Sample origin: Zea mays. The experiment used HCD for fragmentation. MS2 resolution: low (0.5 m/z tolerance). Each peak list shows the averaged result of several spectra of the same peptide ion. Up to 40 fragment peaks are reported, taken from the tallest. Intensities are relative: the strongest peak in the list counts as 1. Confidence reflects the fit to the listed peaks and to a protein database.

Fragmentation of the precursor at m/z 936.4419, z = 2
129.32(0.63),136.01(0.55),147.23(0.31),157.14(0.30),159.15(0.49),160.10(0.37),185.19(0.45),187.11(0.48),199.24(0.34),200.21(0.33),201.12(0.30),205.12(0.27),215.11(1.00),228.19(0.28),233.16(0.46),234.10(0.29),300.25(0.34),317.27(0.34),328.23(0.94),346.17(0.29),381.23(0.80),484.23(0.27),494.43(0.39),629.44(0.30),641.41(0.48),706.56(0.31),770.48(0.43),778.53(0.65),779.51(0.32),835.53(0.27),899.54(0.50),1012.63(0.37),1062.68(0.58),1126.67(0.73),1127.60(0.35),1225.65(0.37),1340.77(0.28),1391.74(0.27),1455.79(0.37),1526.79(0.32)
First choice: MTLADDVNLEEFIM(+15.99)SK
Assignment confidence: 0.99
Alternative assignments: none
PTMs: oxidation on M14
Molecular formula: C80H130N18O29S2
Matched intensity: 52%
Order taken from the database: M1-T2, M14-S15
Fragment ions: b2-H2O at 215.11, b3-H2O at 328.23, y3 at 381.23, y9 at 1126.67, y7 at 899.54, y5 at 641.41, b2 at 233.16, y6 at 770.48, y4 at 494.43, y12 at 1455.79, y10 at 1225.65, y8 at 1012.63, y9 M+1 at 1127.60, y13 at 1526.79, y1 at 147.23, b6-H2O at 629.44, b3 at 346.17, y11 at 1340.77, a2 at 205.12